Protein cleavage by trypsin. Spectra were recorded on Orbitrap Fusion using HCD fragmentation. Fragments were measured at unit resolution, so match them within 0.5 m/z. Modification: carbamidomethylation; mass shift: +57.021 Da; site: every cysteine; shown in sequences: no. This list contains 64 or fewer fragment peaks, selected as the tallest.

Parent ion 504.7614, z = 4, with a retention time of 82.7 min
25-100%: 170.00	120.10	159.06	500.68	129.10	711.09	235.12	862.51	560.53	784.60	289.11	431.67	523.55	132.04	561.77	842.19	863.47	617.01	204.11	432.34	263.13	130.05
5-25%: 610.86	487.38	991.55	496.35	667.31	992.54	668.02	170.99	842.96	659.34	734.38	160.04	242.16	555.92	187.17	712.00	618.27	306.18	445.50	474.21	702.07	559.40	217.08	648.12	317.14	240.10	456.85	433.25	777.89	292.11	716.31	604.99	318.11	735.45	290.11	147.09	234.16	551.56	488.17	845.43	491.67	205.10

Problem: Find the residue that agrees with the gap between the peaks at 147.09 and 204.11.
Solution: A residue mass of 57.02, that of glycine (G), matches the observed gap of 57.02.

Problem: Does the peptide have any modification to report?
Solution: No, none.

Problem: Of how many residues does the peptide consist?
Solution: 16 residues in total.

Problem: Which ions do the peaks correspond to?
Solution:
| m/z | ion |
|---|---|
| 147.09 | y1 +K |
| 204.11 | y2 +G |
| 862.51 | y7 |
| 431.67 | y7^2 |
| 991.55 | y8 +E |
| 496.35 | y8^2 |
| 560.53 | y9^2 +K |
| 617.01 | y10^2 +L |
| 667.31 | y11^2 +T |
| 445.50 | y11^3 |
| 711.09 | y12^2 +S |
| 784.60 | y13^2 +F |
| 523.55 | y13^3 |
| 842.19 | y14^2 +D |
| 610.86 | y15^3 +F |
| 129.10 | y1-H2O |
| 187.17 | y2-NH3 |
| 845.43 | y7-NH3 |
| 551.56 | y9-H2O^2 |
| 306.18 | a2 |
| 500.68 | precursor-H2O^4 |
| 120.10 | immonium F |
| 159.06 | immonium W |
| 863.47 | y7 iso1 |
| 992.54 | y8 iso1 |

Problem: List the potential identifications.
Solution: WFDFSTLKEPYRIEGK - very strong

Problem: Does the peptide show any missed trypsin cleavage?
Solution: It contains 2, located after K8 and R12.

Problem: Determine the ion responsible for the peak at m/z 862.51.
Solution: Peak at m/z 862.51, assigned y7: the last 7 residues (PYRIEGK), charge 1+.

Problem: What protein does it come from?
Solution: Threonine synthase (N4G62_03115, A0ABU5LM61, Sphingomonas sanguinis), residues 203 to 218 (shared; other genes: 4).

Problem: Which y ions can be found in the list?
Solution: y1, y2, y7, y8, y9, y10, y11, y12, y13, y14 and y15.